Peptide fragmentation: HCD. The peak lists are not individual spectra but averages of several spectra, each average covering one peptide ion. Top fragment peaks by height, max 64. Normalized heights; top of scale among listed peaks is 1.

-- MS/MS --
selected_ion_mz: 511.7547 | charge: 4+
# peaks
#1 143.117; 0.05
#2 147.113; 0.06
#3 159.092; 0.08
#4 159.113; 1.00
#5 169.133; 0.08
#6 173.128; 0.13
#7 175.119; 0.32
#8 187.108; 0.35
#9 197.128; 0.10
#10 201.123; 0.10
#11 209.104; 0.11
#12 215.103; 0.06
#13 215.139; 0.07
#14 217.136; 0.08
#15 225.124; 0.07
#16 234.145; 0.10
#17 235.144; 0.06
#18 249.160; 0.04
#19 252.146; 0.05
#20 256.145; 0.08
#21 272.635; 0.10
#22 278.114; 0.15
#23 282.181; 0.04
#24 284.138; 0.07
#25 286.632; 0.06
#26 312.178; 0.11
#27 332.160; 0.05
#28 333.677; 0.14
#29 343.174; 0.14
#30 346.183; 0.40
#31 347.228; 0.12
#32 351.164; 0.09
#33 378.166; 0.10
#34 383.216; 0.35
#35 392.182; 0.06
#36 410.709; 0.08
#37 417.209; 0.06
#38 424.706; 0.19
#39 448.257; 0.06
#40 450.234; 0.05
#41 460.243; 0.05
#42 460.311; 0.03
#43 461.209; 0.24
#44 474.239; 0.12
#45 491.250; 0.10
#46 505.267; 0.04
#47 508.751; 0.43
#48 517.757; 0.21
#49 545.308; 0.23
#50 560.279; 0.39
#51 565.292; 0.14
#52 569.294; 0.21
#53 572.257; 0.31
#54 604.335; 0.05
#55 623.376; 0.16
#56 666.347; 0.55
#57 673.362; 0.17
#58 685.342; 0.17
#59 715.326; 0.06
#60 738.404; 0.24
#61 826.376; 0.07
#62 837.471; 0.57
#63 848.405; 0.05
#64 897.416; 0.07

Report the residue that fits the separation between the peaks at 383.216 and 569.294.
The residue mass of tryptophan (W) is 186.079, which matches the gap of 186.078.

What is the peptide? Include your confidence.
DRYHLYVSLAC[+57.0215]PWAHR [99%]

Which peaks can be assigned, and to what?
159.092 -> Imm-W, 175.119 -> y1, 286.632 -> b4^2, 312.178 -> y2, 333.677 -> y5^2, 343.174 -> b5^2, 383.216 -> y3, 424.706 -> b6^2, 474.239 -> b7^2, 508.751 -> b8-H2O^2, 517.757 -> b8^2, 565.292 -> b9-H2O^2, 569.294 -> y4, 572.257 -> b4, 666.347 -> y5, 685.342 -> b5, 826.376 -> y6, 848.405 -> b6, 897.416 -> y7

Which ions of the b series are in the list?
b4, b5, b6, b7 and b8.

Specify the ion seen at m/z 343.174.
At m/z 343.174: b5^2, corresponding to the first 5 residues (DRYHL), charge 2+.

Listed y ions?
y1, y2, y3, y4, y5, y6 and y7.

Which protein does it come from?
Glutathionyl-hydroquinone reductase YqjG (yqjG, P42620), residues 53 to 68.